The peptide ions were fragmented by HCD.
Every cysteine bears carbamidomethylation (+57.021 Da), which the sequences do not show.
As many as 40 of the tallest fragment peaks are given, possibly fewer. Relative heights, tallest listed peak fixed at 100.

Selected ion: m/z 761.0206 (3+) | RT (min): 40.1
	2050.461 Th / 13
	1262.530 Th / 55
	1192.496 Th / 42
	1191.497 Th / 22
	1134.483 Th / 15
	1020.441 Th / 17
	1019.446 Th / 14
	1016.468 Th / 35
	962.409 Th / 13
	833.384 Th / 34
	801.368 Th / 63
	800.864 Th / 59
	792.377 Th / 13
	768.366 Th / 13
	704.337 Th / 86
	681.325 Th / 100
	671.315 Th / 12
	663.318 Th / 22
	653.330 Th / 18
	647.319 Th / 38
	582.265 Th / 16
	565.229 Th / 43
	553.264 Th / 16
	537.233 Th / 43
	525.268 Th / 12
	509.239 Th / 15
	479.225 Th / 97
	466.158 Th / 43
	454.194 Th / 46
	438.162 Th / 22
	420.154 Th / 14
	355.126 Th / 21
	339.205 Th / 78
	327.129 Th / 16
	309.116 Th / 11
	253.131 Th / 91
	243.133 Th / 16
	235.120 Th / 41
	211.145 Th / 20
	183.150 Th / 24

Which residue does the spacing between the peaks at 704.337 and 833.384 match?
The gap equals 129.047 and corresponds to glutamate (E), which has a residue mass of 129.043.

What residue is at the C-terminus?
H, histidine.

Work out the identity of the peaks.
int PL-CO (183.15); int PL (211.15); y2-H2O (235.12); y2 (253.13); a3 (327.13); int PLQ (339.21); b3 (355.13); b5-NH3 (466.16); y4 (479.23); b6-NH3 (565.23); y6 (647.32); a7 (653.33); b7-H2O (663.32); b7 (681.33); y7 (704.34); y16 2+ (800.86); y16 2+ iso1 (801.37); y8 (833.38); y9 (962.41); y10 (1019.45); y10 iso1 (1020.44); y11 (1134.48); y12 (1191.50); y13 (1262.53)

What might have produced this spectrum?
[-17.0265]-QENGAVVPLQAGDGEEGPAPEPH, 99%

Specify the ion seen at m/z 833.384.
m/z 833.384: y8, the last 8 residues (EGPAPEPH), charge 1+.